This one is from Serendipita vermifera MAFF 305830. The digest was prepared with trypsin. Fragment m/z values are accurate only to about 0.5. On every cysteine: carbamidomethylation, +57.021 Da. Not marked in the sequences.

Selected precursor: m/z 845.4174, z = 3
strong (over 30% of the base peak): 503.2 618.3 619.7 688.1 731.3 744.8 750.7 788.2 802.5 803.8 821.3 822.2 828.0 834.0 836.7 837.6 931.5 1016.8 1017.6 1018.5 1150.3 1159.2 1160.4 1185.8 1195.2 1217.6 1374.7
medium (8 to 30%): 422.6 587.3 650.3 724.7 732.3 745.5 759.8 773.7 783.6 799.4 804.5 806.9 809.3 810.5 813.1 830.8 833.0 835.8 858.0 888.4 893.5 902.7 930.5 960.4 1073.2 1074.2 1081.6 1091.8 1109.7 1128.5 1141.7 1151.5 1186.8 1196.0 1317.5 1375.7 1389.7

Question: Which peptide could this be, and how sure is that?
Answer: STGKPSIASMSLGGDQSQALDDAVAK (99%)

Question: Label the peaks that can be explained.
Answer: {"y5": 503.2, "y6": 618.3, "y14^2": 688.1, "y7": 731.3, "y7 13C": 732.3, "y15^2": 744.8, "b16^2": 759.8, "y16^2": 788.2, "y8": 802.5, "b18-H2O^2": 858.0, "b19-H2O^2": 893.5, "b19^2": 902.7, "y9": 930.5, "b10": 960.4, "b21^2": 1016.8, "b23^2": 1109.7, "y11-NH3": 1128.5, "b24^2": 1159.2, "b13": 1217.6, "y13": 1317.5, "y14": 1374.7, "y14 13C": 1375.7, "b15": 1389.7}

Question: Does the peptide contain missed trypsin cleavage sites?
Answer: It has none.